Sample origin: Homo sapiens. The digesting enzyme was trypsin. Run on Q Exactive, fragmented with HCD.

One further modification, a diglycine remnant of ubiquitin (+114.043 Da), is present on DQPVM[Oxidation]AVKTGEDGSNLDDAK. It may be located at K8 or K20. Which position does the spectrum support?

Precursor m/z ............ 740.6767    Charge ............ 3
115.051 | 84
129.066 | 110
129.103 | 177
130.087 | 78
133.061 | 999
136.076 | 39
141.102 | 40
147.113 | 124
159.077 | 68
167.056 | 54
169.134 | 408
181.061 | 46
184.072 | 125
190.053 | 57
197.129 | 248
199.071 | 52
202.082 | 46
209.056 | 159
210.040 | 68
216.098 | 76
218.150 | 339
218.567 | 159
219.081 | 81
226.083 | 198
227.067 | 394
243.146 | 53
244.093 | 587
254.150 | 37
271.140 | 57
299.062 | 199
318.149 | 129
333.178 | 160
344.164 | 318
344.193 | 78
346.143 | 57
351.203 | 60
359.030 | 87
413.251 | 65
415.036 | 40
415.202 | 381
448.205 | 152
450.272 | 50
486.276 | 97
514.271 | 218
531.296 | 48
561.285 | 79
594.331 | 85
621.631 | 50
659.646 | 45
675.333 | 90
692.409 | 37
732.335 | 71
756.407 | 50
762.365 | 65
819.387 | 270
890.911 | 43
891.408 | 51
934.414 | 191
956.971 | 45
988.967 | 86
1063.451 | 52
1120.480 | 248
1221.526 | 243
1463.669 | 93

The evidence from y(2) at 218.150, y(8) at 819.387 and y(11) at 1120.480 fits K8 and not K20. It sits on K8: DQPVM[Oxidation]AVK[GG]TGEDGSNLDDAK.

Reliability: 99%
Assigned peaks: [(129.10, "y(1)-H2O"), (130.09, "y(1)-NH3"), (147.11, "y(1)"), (159.08, "TG internal"), (169.13, "PV-CO internal"), (184.07, "SN-H2O internal"), (197.13, "PV internal"), (202.08, "SN internal"), (216.10, "a(2)"), (218.15, "y(2)"), (219.08, "M[Oxidation]A internal"), (226.08, "b(2)-H2O"), (227.07, "b(2)-NH3"), (244.09, "b(2)"), (318.15, "VM[Oxidation]A internal"), (333.18, "y(3)"), (344.16, "PVM[Oxidation] internal"), (344.19, "K[GG]T internal"), (413.25, "AVK[GG] internal"), (415.20, "PVM[Oxidation]A internal"), (448.21, "y(4)"), (514.27, "PVM[Oxidation]AV internal"), (561.29, "y(5)"), (659.65, "y(18)^3"), (675.33, "y(6)"), (732.34, "y(13)^2"), (756.41, "PVM[Oxidation]AVK[GG] internal"), (762.37, "y(7)"), (819.39, "y(8)"), (890.91, "y(16)^2"), (891.41, "y(16)^2 isotope"), (934.41, "y(9)"), (956.97, "y(18)-CH4SO^2"), (988.97, "y(18)^2"), (1063.45, "y(10)"), (1120.48, "y(11)"), (1221.53, "y(12)"), (1463.67, "y(13)")]